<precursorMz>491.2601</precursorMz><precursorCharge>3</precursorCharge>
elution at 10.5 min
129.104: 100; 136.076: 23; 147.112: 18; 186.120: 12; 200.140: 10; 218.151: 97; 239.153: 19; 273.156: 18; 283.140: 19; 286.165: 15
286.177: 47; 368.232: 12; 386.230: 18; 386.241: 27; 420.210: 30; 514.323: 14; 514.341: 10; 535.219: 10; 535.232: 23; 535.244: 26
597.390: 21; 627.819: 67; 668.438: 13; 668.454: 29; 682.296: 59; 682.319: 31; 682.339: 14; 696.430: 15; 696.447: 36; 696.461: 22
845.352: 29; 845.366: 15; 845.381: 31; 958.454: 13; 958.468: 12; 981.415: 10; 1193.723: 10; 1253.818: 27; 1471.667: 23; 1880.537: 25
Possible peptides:
- SGKIKIYFDSDAK - 99%
Modified residues: none
Elemental formula: C67H106N16O21
Precursor error: -9.1 ppm
Intensity explained: 50%
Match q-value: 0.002
Species: Homo sapiens
Residues whose order the peaks leave open: S1-K3, S10-D11
Marked peaks: 129.104 [y1-H2O]; 136.076 [Imm-Y]; 147.112 [y1]; 200.140 [y2-H2O]; 218.151 [y2]; 273.156 [b3]; 368.232 [b4-H2O]; 386.241 [b4]; 420.210 [y4]; 514.341 [b5]; 535.232 [y5]; 627.819 [b11++]; 682.296 [y6]; 845.366 [y7]; 958.454 [y8]

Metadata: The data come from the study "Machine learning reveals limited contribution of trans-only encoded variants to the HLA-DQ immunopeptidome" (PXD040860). Sample: Homo sapiens. No protease digestion was performed before the peptides were measured. Data were collected on TripleTOF 5600.